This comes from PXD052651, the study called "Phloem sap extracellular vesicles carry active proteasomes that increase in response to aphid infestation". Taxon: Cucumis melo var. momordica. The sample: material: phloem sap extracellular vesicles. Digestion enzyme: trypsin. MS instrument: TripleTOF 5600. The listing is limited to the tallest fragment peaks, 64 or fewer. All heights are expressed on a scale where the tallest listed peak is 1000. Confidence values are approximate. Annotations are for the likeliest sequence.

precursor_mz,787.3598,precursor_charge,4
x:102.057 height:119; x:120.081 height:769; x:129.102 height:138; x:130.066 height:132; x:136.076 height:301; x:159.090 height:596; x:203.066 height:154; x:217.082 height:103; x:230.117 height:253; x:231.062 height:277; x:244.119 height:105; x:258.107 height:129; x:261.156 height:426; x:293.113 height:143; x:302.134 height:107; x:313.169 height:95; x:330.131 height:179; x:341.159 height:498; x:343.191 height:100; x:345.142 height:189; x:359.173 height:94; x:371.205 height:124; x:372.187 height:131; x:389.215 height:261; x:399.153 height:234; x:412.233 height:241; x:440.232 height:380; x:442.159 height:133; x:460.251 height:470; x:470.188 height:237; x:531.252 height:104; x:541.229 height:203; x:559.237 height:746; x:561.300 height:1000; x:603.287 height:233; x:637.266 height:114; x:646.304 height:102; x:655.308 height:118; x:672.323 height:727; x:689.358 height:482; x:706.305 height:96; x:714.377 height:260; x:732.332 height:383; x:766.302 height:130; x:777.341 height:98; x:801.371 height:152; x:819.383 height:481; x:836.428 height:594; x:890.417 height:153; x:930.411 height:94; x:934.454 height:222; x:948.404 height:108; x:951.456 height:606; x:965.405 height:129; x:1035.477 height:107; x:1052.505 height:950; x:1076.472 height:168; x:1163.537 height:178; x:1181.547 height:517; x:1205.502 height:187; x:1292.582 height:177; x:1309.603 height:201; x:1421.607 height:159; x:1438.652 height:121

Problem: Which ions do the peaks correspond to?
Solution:
mz,ion
261.156,y2+ +NK
389.215,y3+ +Q
460.251,y4+ +A
561.300,y5+ +T
689.358,y6+ +Q
836.428,y7+ +F
951.456,y8+ +D
1052.505,y9+ +T
1181.547,y10+ +E
1309.603,y11+ +Q
655.308,y11++
1438.652,y12+ +E
231.062,b2+ +DD
330.131,b3+ +V
559.237,b6+ +SAA
672.323,b7+ +I
819.383,b8+ +F
890.417,b9+ +A
129.102,y1-H2O+
371.205,y3-H2O+
372.187,y3-NH3+
1035.477,y9-NH3+
1163.537,y10-H2O+
1292.582,y11-NH3+
646.304,y11-H2O++
1421.607,y12-NH3+
399.153,b4-H2O+
470.188,b5-H2O+
541.229,b6-H2O+
801.371,b8-H2O+
203.066,a2+
302.134,a3+
217.082,int(ES)
258.107,int(EQ)
293.113,int(YE)
341.159,int(PGW)
345.142,int(SEQ)
440.232,int(PGWV)
732.332,int(PGWVYE)
120.081,F immonium
136.076,Y immonium
159.090,W immonium

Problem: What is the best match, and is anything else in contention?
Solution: DDVSAAIFAPGWVYESEQETDFQTAQNK
Confidence: high, 99%
Runners-up: none

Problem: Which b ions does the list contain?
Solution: b2, b3, b6, b7, b8 and b9.

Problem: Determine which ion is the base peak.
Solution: The peak at m/z 561.300 is assigned to y5+, which represents the last 5 residues (TAQNK), charge 1+.

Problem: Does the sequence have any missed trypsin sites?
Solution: Missed sites: 0.

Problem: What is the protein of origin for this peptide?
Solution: mannosyl-glycoprotein endo-beta-N-acetylglucosaminidase (E5676_scaffold529G00270, A0A5A7SX49), residues 297 to 324.